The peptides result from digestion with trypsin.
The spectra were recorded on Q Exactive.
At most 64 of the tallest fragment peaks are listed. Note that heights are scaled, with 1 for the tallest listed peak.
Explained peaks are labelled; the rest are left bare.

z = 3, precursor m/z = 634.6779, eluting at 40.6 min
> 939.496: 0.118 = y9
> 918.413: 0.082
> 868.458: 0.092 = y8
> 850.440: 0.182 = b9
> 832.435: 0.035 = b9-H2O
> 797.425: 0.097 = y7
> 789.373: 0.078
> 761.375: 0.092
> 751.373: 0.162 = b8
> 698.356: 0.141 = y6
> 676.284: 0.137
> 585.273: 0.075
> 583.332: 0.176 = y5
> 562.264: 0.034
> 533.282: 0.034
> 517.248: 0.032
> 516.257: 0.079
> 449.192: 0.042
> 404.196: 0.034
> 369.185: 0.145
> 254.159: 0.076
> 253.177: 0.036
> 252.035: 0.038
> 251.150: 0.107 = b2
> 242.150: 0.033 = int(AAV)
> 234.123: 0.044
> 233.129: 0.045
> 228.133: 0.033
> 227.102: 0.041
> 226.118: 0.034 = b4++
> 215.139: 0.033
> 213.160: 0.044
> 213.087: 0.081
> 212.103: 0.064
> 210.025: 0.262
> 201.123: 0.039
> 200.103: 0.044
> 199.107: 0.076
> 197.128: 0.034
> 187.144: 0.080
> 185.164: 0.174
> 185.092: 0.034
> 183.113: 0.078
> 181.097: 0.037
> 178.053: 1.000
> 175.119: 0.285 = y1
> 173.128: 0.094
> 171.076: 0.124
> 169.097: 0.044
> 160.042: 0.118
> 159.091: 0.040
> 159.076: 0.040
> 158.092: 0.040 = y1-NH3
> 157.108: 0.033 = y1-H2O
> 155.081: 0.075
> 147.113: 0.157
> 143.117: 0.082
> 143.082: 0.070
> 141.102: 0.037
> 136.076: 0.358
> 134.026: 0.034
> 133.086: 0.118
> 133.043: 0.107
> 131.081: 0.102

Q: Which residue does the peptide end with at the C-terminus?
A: R, arginine.

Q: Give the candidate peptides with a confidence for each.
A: LHAESGVGVLAAVDATVHR [high, 99%]